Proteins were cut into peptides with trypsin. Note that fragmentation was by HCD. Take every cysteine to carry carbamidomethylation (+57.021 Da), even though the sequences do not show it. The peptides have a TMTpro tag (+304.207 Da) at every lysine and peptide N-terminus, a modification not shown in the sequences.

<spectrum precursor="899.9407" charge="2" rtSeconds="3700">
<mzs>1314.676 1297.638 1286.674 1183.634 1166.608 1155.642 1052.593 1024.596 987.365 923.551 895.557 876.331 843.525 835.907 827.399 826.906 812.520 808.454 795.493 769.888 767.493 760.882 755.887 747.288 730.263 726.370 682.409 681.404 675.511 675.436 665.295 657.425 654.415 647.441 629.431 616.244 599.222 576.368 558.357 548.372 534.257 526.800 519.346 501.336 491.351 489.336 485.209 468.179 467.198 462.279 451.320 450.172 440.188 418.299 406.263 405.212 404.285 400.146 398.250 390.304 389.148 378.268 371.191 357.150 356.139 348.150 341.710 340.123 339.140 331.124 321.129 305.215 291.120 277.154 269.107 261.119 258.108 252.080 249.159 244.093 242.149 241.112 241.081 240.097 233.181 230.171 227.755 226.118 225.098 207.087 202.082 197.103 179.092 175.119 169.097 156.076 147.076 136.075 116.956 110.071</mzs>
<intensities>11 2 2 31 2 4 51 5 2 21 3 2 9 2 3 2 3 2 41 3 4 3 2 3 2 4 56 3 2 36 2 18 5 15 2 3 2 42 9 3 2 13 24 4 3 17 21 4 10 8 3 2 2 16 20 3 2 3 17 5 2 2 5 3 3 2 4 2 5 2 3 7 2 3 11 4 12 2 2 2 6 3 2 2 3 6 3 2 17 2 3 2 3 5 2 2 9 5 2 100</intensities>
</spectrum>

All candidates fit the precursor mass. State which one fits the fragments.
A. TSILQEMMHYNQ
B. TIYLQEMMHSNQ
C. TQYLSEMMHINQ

Pick B, TIYLQEMMHSNQ. Matched b and y ions: 5 for A, 18 for B and 5 for C.

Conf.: almost certain, 99%
Assigned peaks:
ion	m/z
imm H	110.07
imm Y	136.08
y1	147.08
HS-CO internal	197.10
SN internal	202.08
HS-H2O internal	207.09
HS internal	225.10
QE-H2O internal	240.10
MH-CO internal	241.11
LQ internal	242.15
y2-NH3	244.09
IY-CO internal	249.16
QE internal	258.11
y2	261.12
MH internal	269.11
IY internal	277.15
tag ion	305.22
HSN-H2O internal	321.13
y3-NH3	331.12
HSN internal	339.14
y3	348.15
MHS internal	356.14
LQE internal	371.19
a1	378.27
QEM internal	389.15
MMH internal	400.15
YLQ internal	405.21
b1	406.26
y4-H2O	467.20
y4-NH3	468.18
y4	485.21
a2	491.35
b2-H2O	501.34
b2	519.35
YLQE internal	534.26
y5-NH3	599.22
y5	616.24
a3	654.42
b3	682.41
b9^2	726.37
y6-NH3	730.26
y6	747.29
b10-H2O^2	760.88
a4	767.49
b10^2	769.89
b4	795.49
b11^2	826.91
y7	876.33
a5	895.56
b5	923.55
y8-NH3	987.37
a6	1024.60
b6	1052.59
a7	1155.64
b7-NH3	1166.61
b7	1183.63
a8	1286.67
b8-NH3	1297.64
b8	1314.68